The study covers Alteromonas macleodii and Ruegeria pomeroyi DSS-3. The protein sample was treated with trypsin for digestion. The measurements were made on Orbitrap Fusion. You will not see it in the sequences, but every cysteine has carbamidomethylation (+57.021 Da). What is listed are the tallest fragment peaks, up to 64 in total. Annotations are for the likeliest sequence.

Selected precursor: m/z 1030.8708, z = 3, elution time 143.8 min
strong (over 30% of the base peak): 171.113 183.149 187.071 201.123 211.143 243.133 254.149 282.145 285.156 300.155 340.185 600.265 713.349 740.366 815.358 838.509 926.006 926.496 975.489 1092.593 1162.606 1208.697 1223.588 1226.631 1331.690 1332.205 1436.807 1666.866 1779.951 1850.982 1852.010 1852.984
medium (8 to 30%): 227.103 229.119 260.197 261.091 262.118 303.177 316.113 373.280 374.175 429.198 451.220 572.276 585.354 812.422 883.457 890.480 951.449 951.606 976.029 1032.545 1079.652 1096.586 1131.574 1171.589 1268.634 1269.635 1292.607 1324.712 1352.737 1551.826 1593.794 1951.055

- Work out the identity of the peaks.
  m/z 187.071: b2
m/z 260.197: y2
m/z 282.145: b3-H2O
m/z 300.155: b3
m/z 340.185: internal-IEP
m/z 373.280: y3
m/z 374.175: internal-IEM
m/z 429.198: b4
m/z 585.354: y5
m/z 600.265: internal-PIEME
m/z 713.349: internal-PIEMEL
m/z 838.509: y7
m/z 890.480: y16^2+
m/z 926.006: y17^2+
m/z 951.606: y8
m/z 1079.652: y10
m/z 1096.586: y20^2+
m/z 1208.697: y11
m/z 1226.631: y22^2+
m/z 1331.690: y24^2+
m/z 1436.807: y13
m/z 1551.826: y14
m/z 1666.866: y15
m/z 1779.951: y16
m/z 1850.982: y17

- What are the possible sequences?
  EGIEPIEMELVALDDLDEGALPRPDLLK
Confidence in the match: firm, 99%
Lower-ranked matches: none